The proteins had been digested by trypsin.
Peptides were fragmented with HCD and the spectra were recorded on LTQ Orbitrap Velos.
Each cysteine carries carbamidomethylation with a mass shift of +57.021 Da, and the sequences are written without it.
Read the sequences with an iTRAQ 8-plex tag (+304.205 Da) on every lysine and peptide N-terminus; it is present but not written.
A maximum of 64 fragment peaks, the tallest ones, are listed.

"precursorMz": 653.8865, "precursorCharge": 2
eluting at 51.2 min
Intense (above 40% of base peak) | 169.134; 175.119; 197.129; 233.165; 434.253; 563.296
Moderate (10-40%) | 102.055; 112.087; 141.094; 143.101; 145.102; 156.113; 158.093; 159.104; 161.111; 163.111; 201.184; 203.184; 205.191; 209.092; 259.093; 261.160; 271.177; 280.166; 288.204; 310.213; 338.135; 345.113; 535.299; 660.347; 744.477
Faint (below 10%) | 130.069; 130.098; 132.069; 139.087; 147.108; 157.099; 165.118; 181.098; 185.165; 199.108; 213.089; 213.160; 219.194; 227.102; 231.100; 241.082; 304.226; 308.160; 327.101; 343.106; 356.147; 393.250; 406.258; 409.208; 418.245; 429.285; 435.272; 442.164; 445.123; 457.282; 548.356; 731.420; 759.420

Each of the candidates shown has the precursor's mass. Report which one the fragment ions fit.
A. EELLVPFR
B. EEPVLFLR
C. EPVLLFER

Choice B (EEPVLFLR). Matching the b and y ions to the spectrum gives 4 for A, 9 for B and 2 for C.

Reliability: very high, 99%
Peak annotations:
imm E	102.055
imm R-NH3	112.087
y1-NH3	158.093
y1	175.119
y2-NH3	271.177
y2	288.204
PVL internal	310.213
a1	406.258
y3-NH3	418.245
b1	434.253
y3	435.272
PVLF internal	457.282
a2	535.299
y4	548.356
b2	563.296
b3	660.347
a4	731.420
y6	744.477
b4	759.420